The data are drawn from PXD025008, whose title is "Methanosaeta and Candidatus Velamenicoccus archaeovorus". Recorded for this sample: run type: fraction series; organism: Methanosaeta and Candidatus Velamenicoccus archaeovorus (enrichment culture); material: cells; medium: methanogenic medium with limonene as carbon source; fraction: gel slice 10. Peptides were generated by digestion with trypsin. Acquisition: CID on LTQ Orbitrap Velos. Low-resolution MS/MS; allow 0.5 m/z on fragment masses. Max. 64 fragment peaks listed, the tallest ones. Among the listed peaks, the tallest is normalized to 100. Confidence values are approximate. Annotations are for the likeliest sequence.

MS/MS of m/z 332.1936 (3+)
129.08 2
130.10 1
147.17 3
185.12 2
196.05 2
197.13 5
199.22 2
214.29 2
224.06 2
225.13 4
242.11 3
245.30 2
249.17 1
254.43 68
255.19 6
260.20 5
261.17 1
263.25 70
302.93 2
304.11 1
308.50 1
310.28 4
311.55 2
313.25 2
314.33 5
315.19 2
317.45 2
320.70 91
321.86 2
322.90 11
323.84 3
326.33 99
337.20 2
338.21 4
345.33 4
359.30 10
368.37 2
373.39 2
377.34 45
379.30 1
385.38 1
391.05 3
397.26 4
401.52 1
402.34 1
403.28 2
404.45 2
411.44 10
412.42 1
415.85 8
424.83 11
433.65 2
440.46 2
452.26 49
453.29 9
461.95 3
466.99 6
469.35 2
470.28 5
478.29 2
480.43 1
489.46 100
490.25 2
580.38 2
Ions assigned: 147.17 y1, 260.20 y2, 397.26 y3, 263.25 y4++, 320.70 y5++, 377.34 y6++, 242.11 b2, 470.28 b4, 129.08 y1-H2O, 225.13 b2-NH3, 337.20 b3-H2O, 338.21 b3-NH3, 359.30 b6-H2O++, 424.83 b7++ or y7-H2O++, 326.33 p-H2O+++
Sequence: QIIDQHLK (prob. 99%)
Molecular formula: C44H75N13O13; Share of listed intensity explained: 51%; Cleavages seen: 6 of 7; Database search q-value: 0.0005; Measured neutral mass: 993.559 Da; Residues the ladder does not order: Q1-I2